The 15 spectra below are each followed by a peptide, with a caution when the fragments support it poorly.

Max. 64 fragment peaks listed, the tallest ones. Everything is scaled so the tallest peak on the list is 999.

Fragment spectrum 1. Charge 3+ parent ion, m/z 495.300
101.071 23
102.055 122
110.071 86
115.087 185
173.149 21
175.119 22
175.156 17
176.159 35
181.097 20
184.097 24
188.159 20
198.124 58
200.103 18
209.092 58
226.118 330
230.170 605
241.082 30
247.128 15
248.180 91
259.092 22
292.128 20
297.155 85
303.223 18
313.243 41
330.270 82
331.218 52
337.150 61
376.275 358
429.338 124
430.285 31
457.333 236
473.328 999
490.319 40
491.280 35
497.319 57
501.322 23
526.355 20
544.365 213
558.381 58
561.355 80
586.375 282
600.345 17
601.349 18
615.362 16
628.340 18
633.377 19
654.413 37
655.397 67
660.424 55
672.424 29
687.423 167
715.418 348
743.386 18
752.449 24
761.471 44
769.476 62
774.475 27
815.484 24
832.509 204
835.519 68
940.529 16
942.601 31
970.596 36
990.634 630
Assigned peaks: 376.275: y1; 473.328: y2; 544.365: y3; 672.424: y4; 769.476: y5; 457.333: b2; 586.375: b3; 715.418: b4; 940.529: b6; 526.355: y3-H2O; 654.413: y4-H2O; 655.397: y4-NH3; 752.449: y5-NH3; 330.270: a1; 429.338: a2; 558.381: a3; 687.423: a4; 198.124: internal PQ-CO; 200.103: internal QA; 226.118: internal PQ; 241.082: internal EE-H2O; 259.092: internal EE; 297.155: internal PQA; 101.071: imm. Q; 102.055: imm. E; 230.170: tag ion
Sequences that fit:
1. K[+229.1629]VEEPQAPK[+229.1629]: 90%
2. [+229.1629]-KVEEPQAPK[+229.1629]: 5%
Too few site-determining ions to place the modification firmly.

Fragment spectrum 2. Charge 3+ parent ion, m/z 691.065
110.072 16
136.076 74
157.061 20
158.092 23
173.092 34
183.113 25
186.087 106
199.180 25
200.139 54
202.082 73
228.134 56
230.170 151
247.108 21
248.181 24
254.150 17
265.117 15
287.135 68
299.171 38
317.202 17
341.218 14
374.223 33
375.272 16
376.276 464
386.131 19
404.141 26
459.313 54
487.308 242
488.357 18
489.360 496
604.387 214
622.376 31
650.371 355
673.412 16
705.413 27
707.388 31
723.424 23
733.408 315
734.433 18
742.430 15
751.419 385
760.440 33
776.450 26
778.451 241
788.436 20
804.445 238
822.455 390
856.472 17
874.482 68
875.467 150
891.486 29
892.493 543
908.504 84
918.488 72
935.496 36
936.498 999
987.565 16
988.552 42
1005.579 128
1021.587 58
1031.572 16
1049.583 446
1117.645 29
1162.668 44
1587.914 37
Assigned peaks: 376.276: y1; 489.360: y2; 604.387: y3; 317.202: b1; 374.223: b2; 487.308: b3; 650.371: b4; 751.419: b5; 822.455: b6; 673.412: y4-H2O; 733.408: b5-H2O; 804.445: b6-H2O; 459.313: a3; 622.376: a4; 723.424: a5; 173.092: internal TA; 200.139: internal IN-CO; 228.134: internal IN; 247.108: internal YT-H2O; 265.117: internal YT; 341.218: internal LIN; 136.076: imm. Y; 230.170: tag ion
Sequences that fit:
1. [+229.1629]-SGIYTADLINTSDIK[+229.1629] picked at isotope +2: 85%
2. none of these: 15%

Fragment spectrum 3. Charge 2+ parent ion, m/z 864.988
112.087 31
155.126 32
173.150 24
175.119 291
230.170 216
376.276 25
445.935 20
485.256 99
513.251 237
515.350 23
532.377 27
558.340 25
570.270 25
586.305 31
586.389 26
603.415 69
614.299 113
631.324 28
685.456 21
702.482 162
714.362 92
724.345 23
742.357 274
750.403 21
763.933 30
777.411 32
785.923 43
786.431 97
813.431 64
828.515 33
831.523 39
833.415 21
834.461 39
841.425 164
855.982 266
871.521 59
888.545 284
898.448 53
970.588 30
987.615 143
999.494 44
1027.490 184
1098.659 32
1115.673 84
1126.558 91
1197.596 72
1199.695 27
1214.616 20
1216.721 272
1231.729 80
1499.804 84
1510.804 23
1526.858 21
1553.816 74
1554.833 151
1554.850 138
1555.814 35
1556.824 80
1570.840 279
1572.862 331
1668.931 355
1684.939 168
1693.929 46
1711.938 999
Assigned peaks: 175.119: y1; 532.377: y2; 603.415: y3; 702.482: y4; 831.523: y5; 888.545: y6; 987.615: y7; 1115.673: y8; 558.340: y8²⁺; 1216.721: y9; 513.251: b3; 614.299: b4; 742.357: b5; 841.425: b6; 898.448: b7; 1027.490: b8; 1126.558: b9; 1197.596: b10; 1554.850: b11; 515.350: y2-NH3; 586.389: y3-NH3; 685.456: y4-NH3; 871.521: y6-NH3; 970.588: y7-NH3; 1199.695: y9-NH3; 724.345: b5-H2O; 485.256: a3; 586.305: a4; 714.362: a5; 813.431: a6; 999.494: a8; 1526.858: a11; 855.982: prec-H2O²⁺; 112.087: imm. R-NH3; 230.170: tag ion
Sequences that fit:
1. [+229.1629]-N[-17.0265]GETQVGEVAK[+229.1629]R: 70%
2. none of these: 30%

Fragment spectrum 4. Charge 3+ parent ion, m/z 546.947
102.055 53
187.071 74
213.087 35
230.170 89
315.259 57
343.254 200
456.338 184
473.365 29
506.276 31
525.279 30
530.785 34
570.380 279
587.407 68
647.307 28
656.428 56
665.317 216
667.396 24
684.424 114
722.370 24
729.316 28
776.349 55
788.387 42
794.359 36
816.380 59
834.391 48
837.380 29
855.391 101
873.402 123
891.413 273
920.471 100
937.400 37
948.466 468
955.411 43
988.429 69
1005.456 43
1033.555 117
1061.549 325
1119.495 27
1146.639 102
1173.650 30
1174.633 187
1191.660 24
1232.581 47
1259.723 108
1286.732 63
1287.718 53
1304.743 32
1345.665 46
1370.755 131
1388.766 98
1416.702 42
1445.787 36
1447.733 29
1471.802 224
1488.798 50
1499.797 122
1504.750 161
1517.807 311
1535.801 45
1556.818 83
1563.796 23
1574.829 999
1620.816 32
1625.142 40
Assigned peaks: 955.411: y8; 343.254: b1; 456.338: b2; 570.380: b3; 684.424: b4; 948.466: b6; 1061.549: b7; 1174.633: b8; 1287.718: b9; 1563.796: b11; 187.071: y2-H2O; 794.359: y7-CH4SO; 891.413: y8-CH4SO; 937.400: y8-H2O; 1005.456: y9-CH4SO; 1119.495: y10-CH4SO; 1232.581: y11-CH4SO; 667.396: b4-NH3; 1370.755: b10-CH4SO; 1499.797: b11-CH4SO; 315.259: a1; 656.428: a4; 920.471: a6; 1033.555: a7; 1146.639: a8; 1259.723: a9; 1535.801: a11; 102.055: imm. E; 230.170: tag ion
Sequences that fit:
1. [+229.1629]-LLNNPELLLM[+15.9949]EG, carrying a calcium ion in place of two protons (+37.947 Da) at an undetermined site: 90%

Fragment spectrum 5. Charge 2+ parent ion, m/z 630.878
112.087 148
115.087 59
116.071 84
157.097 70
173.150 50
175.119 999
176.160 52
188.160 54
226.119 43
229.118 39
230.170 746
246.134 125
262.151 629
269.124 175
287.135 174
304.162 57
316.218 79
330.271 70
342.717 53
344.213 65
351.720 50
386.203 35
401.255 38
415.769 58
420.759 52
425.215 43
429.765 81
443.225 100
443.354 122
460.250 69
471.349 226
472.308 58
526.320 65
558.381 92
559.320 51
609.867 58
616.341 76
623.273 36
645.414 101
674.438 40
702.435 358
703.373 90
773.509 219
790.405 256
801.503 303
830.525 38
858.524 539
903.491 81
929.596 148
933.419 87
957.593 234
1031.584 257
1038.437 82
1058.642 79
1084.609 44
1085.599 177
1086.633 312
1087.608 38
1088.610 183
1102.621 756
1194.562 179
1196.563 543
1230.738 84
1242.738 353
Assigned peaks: 175.119: y1; 304.162: y2; 460.250: y4; 559.320: y5; 616.341: y6; 703.373: y7; 790.405: y8; 903.491: y9; 471.349: b2; 558.381: b3; 645.414: b4; 702.435: b5; 351.720: b5²⁺; 801.503: b6; 401.255: b6²⁺; 858.524: b7; 429.765: b7²⁺; 957.593: b8; 1086.633: b9; 287.135: y2-NH3; 386.203: y3-NH3; 443.225: y4-NH3; 342.717: b5-H2O²⁺; 420.759: b7-H2O²⁺; 330.271: a1; 443.354: a2; 674.438: a5; 773.509: a6; 830.525: a7; 929.596: a8; 1058.642: a9; 157.097: internal GV; 229.118: internal VE; 112.087: imm. R-NH3; 230.170: tag ion
Sequences that fit:
1. K[+229.1629]ISSGVGVER: 85%
2. [+229.1629]-KISSGVGVER: 10%
Too few site-determining ions to place the modification firmly.

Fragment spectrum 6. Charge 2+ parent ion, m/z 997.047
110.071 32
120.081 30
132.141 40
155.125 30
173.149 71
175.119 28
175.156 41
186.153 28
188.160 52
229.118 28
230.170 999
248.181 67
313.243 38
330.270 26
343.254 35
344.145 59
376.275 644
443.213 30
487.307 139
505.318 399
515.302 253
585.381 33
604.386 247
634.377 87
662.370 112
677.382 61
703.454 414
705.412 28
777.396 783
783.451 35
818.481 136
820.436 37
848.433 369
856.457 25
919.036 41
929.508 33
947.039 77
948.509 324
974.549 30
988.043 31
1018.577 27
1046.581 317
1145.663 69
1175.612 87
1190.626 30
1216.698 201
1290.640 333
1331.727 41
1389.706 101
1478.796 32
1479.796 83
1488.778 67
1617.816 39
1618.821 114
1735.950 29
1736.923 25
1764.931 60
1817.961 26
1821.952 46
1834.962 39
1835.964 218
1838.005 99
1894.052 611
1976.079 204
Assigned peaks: 376.275: y1; 505.318: y2; 604.386: y3; 703.454: y4; 818.481: y5; 1145.663: y8; 1216.698: y9; 1331.727: y10; 1478.796: y11; 515.302: b2; 662.370: b3; 777.396: b4; 848.433: b5; 1175.612: b8; 1290.640: b9; 1389.706: b10; 1488.778: b11; 1617.816: b12; 487.307: a2; 634.377: a3; 820.436: a5; 988.043: prec-H2O²⁺; 229.118: internal VE; 344.145: internal VED; 443.213: internal VVED; 120.081: imm. F; 230.170: tag ion
Sequences that fit:
1. [+229.1629]-GK[+100.0160]FDAVVEDVVEK[+229.1629]: 90%

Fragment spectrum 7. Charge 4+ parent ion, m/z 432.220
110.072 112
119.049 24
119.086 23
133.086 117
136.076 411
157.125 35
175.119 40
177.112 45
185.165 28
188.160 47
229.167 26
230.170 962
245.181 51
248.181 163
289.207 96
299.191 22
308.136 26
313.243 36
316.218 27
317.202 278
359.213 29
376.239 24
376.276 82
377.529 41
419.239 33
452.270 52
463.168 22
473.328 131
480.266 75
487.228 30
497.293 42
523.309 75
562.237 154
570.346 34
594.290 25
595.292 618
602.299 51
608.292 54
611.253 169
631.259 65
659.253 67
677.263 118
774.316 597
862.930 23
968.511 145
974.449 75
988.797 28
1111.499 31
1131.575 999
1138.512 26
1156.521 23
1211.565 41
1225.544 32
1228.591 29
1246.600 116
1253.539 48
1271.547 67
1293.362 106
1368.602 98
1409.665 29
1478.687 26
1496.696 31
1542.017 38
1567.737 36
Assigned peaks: none made
Sequences that fit: none found

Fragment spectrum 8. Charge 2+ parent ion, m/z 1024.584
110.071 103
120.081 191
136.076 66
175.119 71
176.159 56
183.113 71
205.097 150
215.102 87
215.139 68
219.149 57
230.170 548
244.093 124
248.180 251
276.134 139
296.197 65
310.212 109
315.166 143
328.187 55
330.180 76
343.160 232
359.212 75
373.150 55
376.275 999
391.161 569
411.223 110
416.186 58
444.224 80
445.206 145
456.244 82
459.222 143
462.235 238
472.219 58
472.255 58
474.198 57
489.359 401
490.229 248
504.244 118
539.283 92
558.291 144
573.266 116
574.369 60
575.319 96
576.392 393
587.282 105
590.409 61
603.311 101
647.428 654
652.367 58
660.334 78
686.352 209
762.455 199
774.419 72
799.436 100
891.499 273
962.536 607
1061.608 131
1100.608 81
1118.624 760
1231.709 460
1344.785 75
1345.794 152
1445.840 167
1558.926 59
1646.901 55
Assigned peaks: 376.275: y1; 489.359: y2; 576.392: y3; 647.428: y4; 762.455: y5; 891.499: y6; 962.536: y7; 1061.608: y8; 1118.624: y9; 1231.709: y10; 1344.785: y11; 1445.840: y12; 1558.926: y13; 205.097: b2; 276.134: b3; 391.161: b4; 490.229: b5; 603.311: b6; 1100.608: y9-H2O; 373.150: b4-H2O; 472.219: b5-H2O; 686.352: b7-H2O; 799.436: b8-H2O; 462.235: a5; 575.319: a6; 215.102: internal DV; 215.139: internal IT; 244.093: internal GAD; 328.187: internal DVI; 343.160: internal GADV; 120.081: imm. F; 230.170: tag ion
Sequences that fit:
1. FGADVITILGVAEDASIK[+229.1629]: 90%

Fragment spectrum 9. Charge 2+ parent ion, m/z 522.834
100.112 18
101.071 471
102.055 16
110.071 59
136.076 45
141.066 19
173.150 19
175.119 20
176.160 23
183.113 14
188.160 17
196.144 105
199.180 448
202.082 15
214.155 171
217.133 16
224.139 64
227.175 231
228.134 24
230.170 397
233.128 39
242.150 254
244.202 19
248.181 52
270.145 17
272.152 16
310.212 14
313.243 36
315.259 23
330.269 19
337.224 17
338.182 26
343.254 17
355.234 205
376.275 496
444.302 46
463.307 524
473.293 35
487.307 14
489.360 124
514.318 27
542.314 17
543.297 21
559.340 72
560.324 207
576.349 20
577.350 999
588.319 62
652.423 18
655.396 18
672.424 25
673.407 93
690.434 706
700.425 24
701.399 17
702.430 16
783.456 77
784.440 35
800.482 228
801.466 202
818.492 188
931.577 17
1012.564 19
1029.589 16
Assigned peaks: 376.275: y1; 463.307: y2; 577.350: y3; 690.434: y4; 818.492: y5; 931.577: y6; 227.175: b2; 355.234: b3; 559.340: y3-H2O; 560.324: y3-NH3; 672.424: y4-H2O; 673.407: y4-NH3; 800.482: y5-H2O; 801.466: y5-NH3; 337.224: b3-H2O; 199.180: a2; 514.318: prec-NH3²⁺; 202.082: internal NS; 214.155: internal LQ-CO; 228.134: internal LN; 242.150: internal LQ; 101.071: imm. Q; 230.170: tag ion
Sequences that fit:
1. ILQLNSK[+229.1629]: 99%

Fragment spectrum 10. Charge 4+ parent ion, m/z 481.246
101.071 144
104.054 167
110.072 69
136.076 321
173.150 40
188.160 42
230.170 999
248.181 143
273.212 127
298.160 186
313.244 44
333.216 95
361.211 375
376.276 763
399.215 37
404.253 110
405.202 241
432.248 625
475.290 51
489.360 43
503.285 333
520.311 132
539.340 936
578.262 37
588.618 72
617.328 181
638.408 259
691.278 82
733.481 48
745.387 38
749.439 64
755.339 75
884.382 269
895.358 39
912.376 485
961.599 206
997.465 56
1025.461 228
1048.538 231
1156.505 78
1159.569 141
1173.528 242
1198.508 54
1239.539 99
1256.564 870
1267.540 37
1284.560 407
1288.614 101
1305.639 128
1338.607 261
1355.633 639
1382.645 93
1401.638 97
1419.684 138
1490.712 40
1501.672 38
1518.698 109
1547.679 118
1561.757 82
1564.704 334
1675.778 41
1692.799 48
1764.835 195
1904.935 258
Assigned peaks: 376.276: y1; 539.340: y2; 638.408: y3; 1305.639: y8; 1419.684: y9; 1490.712: y10; 1561.757: y11; 361.211: b1; 432.248: b2; 503.285: b3; 617.328: b4; 745.387: b5; 912.376: b6; 1025.461: b7; 1156.505: b8; 1284.560: b9; 749.439: y4-NH3; 1159.569: y7-H2O; 1288.614: y8-NH3; 895.358: b6-NH3; 1267.540: b9-NH3; 333.216: a1; 404.253: a2; 475.290: a3; 884.382: a6; 997.465: a7; 1256.564: a9; 101.071: imm. Q; 104.054: imm. M; 136.076: imm. Y; 230.170: tag ion
Sequences that fit:
1. [+229.1629]-MAANQELMQVYK[+229.1629] and a calcium ion in place of two protons (+37.947 Da), position not fixed by the fragments: 90%

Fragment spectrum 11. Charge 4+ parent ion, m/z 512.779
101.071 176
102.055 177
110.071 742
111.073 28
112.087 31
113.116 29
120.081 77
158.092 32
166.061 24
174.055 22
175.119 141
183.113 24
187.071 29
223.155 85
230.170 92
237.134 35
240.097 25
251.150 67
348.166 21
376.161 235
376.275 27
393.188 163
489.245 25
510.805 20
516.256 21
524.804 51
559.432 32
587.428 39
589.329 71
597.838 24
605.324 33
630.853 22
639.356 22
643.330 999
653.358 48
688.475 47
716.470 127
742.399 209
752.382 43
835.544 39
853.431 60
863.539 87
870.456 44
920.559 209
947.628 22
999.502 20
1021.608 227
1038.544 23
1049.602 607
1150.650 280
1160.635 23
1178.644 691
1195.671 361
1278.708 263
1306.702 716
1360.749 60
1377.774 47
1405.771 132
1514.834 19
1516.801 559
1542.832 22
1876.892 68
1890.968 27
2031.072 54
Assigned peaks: 175.119: y1; 393.188: y2; 643.330: y4; 742.399: y5; 870.456: y6; 999.502: y7; 587.428: b1; 716.470: b2; 863.539: b3; 920.559: b4; 1049.602: b5; 1178.644: b6; 1306.702: b7; 1405.771: b8; 1542.832: b9; 158.092: y1-NH3; 376.161: y2-NH3; 489.245: y3-NH3; 853.431: y6-NH3; 1160.635: b6-H2O; 559.432: a1; 688.475: a2; 835.544: a3; 1021.608: a5; 1150.650: a6; 1278.708: a7; 1377.774: a8; 1514.834: a9; 187.071: internal GE; 223.155: internal HI-CO; 237.134: internal VH; 251.150: internal HI; 101.071: imm. Q; 102.055: imm. E; 110.071: imm. H; 112.087: imm. R-NH3; 120.081: imm. F; 230.170: tag ion; 111.073: imm. H isotope
Sequences that fit:
1. [+229.1629]-K[+229.1629]EFGEEQVHIW[+31.9898]R: 90%

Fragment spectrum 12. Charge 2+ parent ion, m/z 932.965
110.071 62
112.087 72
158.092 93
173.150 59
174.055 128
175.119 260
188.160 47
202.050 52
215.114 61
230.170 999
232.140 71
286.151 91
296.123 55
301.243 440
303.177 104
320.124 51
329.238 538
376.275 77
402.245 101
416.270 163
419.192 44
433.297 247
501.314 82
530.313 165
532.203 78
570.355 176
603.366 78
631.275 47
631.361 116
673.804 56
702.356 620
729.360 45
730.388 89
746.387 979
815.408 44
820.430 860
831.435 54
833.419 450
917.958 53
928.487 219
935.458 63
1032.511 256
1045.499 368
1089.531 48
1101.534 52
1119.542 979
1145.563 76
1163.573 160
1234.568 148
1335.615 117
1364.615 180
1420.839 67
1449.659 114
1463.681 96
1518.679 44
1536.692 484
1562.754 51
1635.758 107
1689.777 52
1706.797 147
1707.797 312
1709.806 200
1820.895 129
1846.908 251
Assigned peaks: 175.119: y1; 232.140: y2; 303.177: y3; 402.245: y4; 501.314: y5; 820.430: y7; 935.458: y8; 1032.511: y9; 1119.542: y10; 1234.568: y11; 1335.615: y12; 1449.659: y13; 1536.692: y14; 329.238: b1; 416.270: b2; 530.313: b3; 631.361: b4; 746.387: b5; 833.419: b6; 1045.499: b8; 1364.615: b10; 1463.681: b11; 1562.754: b12; 158.092: y1-NH3; 215.114: y2-NH3; 286.151: y3-NH3; 702.356: y6-NH3; 1101.534: y10-H2O; 1518.679: y14-H2O; 729.360: b5-NH3; 815.408: b6-H2O; 301.243: a1; 603.366: a4; 320.124: internal TW[+31.9898]; 419.192: internal TW[+31.9898]V; 532.203: internal PDTW[+31.9898]; 631.275: internal PDTW[+31.9898]V; 112.087: imm. R-NH3; 230.170: tag ion
Sequences that fit:
1. [+229.1629]-VSNTDSPDTW[+31.9898]VVAGR: 90%

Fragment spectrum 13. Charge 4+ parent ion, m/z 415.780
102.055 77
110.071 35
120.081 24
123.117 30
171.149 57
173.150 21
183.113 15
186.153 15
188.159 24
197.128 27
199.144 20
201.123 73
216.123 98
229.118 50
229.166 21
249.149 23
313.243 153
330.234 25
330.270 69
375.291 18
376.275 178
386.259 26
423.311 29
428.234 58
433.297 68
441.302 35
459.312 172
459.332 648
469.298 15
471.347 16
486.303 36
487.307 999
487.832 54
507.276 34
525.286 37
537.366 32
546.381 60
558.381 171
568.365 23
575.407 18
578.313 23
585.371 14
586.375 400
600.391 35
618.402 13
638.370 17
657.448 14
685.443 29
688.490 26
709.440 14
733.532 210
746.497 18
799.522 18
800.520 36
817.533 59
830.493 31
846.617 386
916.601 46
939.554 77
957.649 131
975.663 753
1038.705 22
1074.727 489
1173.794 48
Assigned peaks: 376.275: y1; 733.532: y2; 846.617: y3; 975.663: y4; 1074.727: y5; 1173.794: y6; 487.307: b2; 586.375: b3; 685.443: b4; 957.649: y4-H2O; 469.298: b2-H2O; 568.365: b3-H2O; 330.270: a1; 459.312: a2; 558.381: a3; 657.448: a4; 171.149: internal VV-CO; 199.144: internal VV; 201.123: internal EV-CO; 229.118: internal EV; 471.347: internal LK[+229.1629]; 600.391: internal ELK[+229.1629]; 102.055: imm. E
Sequences that fit:
1. [+229.1629]-KEVVELK[+229.1629]K[+229.1629]: 55%
2. K[+229.1629]EVVELK[+229.1629]K[+229.1629]: 40%
Too few site-determining ions to place the modification firmly.

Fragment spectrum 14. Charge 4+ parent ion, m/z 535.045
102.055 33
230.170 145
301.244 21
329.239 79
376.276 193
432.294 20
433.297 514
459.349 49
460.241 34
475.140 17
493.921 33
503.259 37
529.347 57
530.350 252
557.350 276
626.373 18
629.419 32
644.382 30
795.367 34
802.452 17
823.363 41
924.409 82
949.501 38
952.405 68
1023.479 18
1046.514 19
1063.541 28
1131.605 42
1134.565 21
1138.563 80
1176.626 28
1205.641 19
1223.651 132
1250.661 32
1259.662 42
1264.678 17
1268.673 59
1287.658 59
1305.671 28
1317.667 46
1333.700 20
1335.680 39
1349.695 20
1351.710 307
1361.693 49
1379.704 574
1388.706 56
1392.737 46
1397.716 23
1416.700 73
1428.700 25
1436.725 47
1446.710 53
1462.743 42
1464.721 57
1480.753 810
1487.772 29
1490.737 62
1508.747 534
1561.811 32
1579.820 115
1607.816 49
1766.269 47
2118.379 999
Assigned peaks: none made
Sequences that fit: not identified

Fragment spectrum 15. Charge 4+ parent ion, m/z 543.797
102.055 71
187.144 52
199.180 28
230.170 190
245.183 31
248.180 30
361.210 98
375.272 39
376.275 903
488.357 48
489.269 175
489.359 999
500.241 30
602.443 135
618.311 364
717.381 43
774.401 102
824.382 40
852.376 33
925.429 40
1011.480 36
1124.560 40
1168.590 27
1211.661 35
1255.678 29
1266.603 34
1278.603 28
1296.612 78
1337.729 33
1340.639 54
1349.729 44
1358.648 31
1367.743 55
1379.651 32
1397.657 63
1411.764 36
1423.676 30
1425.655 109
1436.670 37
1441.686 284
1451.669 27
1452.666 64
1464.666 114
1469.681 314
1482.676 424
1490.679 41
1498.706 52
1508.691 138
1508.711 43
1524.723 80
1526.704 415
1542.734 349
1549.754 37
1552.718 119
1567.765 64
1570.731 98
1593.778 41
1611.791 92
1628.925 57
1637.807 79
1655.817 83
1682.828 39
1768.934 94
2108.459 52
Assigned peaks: 376.275: y1; 489.359: y2; 245.183: y2²⁺; 602.443: y3; 361.210: b1; 489.269: b2; 618.311: b3; 717.381: b4; 774.401: b5; 1469.681: b12; 1570.731: b13; 1451.669: b12-H2O; 1452.666: b12-NH3; 1552.718: b13-H2O; 1441.686: a12; 1542.734: a13; 102.055: imm. E; 230.170: tag ion
Sequences that fit:
1. [+229.1629]-MQEVGVTAISGETIIK[+229.1629] with a calcium ion in place of two protons (+37.947 Da); the site is not settled: 90%

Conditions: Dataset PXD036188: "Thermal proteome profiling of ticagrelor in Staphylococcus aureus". Sample origin: Staphylococcus aureus. Cells or lysate treated with ticagrelor doses, heated across a temperature range; soluble protein collected, processed by modified SP3, trypsin-digested, TMT-labelled, analysed by shotgun LC-MS/MS on a Q Exactive Orbitrap. The enzyme used for digestion was trypsin. Tandem mass spectra were obtained on Q Exactive.